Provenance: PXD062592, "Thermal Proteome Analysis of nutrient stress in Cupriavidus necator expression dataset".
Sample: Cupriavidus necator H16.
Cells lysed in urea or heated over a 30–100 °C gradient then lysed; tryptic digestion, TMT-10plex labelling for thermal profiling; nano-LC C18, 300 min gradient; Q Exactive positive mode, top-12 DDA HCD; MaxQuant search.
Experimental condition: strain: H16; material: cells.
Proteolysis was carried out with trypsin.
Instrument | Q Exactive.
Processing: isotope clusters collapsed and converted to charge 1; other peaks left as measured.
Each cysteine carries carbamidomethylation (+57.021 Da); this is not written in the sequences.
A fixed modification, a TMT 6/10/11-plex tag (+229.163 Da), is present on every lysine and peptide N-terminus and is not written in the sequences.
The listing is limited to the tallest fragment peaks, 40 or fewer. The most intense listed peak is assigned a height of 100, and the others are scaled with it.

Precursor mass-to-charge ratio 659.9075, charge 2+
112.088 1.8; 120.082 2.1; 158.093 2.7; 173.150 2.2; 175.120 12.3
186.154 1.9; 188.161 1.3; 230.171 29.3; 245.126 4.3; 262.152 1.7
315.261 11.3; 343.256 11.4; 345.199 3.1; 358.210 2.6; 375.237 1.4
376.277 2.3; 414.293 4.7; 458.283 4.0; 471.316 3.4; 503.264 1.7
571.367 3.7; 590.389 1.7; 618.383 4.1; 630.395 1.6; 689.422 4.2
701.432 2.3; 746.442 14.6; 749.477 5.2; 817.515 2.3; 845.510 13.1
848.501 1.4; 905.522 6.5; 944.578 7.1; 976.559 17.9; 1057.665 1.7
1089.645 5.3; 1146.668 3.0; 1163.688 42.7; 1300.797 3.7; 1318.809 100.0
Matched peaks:
imm. R-NH3	112.088
imm. F	120.082
y1-NH3	158.093
y1	175.120
intact tag	230.171
y2-NH3	245.126
y2	262.152
a1	315.261
b1	343.256
y3-NH3	358.210
y3	375.237
b2	414.293
b3	471.316
a4	590.389
b4	618.383
y6	630.395
b5	689.422
y7	701.432
b6	746.442
a7	817.515
b7	845.510
y8	848.501
y9	905.522
b8	944.578
y10	976.559
b9	1057.665
parent	1318.809
Best match: IAGFAGVVLSR
Match confidence: firm
Elemental formula: C58[13C]4H104N15[15N]O15; Precursor error: +2.5 ppm; Explained intensity: 77%; Backbone bonds with an ion: 10 of 10; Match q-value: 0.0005; Source protein: ABC transporter substrate-binding protein (H16_A3688, Q0K5H6); Protein positions: 195-205; Order taken from the database: none